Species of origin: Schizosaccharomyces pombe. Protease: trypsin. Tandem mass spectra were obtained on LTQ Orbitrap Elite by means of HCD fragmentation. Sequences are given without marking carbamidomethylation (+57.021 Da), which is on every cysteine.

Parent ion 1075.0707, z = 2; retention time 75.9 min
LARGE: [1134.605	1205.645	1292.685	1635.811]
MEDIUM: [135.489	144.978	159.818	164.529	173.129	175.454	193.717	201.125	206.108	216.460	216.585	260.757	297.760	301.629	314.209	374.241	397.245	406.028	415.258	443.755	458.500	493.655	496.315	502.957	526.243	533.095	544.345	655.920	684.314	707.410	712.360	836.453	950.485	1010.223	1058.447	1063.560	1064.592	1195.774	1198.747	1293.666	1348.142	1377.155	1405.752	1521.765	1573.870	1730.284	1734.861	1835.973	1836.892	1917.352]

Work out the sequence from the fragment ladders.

The uncharged mass of the precursor at m/z 1075.0707 (2+) is 2148.127 Da.

y series, C-terminal end first, starting from the mass of water plus a proton (19.018):
y? 374.241: +355.223 = a gap, not read here
y? 544.345: +170.104 = a gap that may be A + V, or G + L/I (this step gives no order)
y? 707.410: +163.065 = Y
y? 836.453: +129.043 = E
y? 950.485: +114.032 = N
y? 1063.560: +113.075 = L/I
y? 1134.605: +71.045 = A
y? 1205.645: +71.040 = A
y? 1292.685: +87.040 = S
y? 1405.752: +113.067 = L/I
y? 1635.811: +230.059 = maybe D + D
y? 1734.861: +99.050 = V
How far from the last y ion to MH+? 414.27 = a gap, not read here

b series read N-terminus first; origin at a proton (1.007):
b2 201.125: +200.118 = a gap that may be L/I + S, or T + V (this step gives no order)
b3 314.209: +113.084 = L/I
b4 415.258: +101.049 = T

Combined: [200.118 Da]LTV[230.059 Da]LSAALNEY[170.104 Da][355.223 Da]. These steps give only the mass of each gap. L stands for leucine or isoleucine, which have the same mass.

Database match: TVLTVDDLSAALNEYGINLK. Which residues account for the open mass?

TV accounts for the 200.118 gap (calc. 200.116).
DD accounts for the 230.059 gap (calc. 230.054).
GI accounts for the 170.104 gap (calc. 170.106).
NLK accounts for the 355.223 gap (calc. 355.222).
Its calculated mass is 2148.131 Da, and the precursor gives 2148.127.

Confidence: near certain
What each peak is: y3+ = 374.241; y5+ = 544.345; y6+ = 707.410; y7+ = 836.453; y8+ = 950.485; y9+ = 1063.560; y10+ = 1134.605; y11+ = 1205.645; y12+ = 1292.685; y13+ = 1405.752; y15+ = 1635.811; y16+ = 1734.861; y17+ = 1835.973; b2+ = 201.125; b3+ = 314.209; b4+ = 415.258; b4-H2O+ = 397.245; b5-H2O+ = 496.315; a2+ = 173.129